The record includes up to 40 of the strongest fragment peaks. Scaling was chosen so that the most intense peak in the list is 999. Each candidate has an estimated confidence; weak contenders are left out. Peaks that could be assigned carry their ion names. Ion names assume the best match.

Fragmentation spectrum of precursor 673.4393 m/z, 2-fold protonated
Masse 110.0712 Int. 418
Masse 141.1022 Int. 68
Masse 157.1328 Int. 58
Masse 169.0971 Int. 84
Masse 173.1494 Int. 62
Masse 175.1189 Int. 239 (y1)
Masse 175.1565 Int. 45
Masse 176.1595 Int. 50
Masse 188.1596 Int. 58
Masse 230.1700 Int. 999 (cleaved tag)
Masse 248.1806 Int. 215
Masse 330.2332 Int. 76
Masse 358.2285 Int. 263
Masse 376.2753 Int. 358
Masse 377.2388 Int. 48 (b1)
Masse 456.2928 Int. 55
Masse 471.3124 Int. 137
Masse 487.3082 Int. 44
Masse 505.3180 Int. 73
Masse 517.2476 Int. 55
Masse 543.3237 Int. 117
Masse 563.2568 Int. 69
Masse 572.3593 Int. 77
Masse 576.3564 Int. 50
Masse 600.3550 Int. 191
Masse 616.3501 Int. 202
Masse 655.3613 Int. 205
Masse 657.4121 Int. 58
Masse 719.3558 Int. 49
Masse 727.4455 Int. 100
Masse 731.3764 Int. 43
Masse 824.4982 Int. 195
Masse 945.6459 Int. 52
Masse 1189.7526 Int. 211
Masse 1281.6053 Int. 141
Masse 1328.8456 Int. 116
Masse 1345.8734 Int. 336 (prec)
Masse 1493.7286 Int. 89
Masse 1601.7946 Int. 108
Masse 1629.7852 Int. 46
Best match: [TMT6plex]-FVLK[TMT6plex]PQR (50%) / none of these (50%)
Precursor neutral mass: 1344.864 Da

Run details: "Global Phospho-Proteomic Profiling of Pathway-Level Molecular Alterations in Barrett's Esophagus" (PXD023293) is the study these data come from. The sample comes from Homo sapiens. The sample: material: esophageal biopsy; multiplexed: Barrett's esophagus, paired adjacent normal and non-Barrett's control biopsies. The protease here was trypsin. These spectra were measured on Q Exactive HF-X. Multiply charged fragments may be listed at their singly charged m/z, since the data were charge-deconvoluted.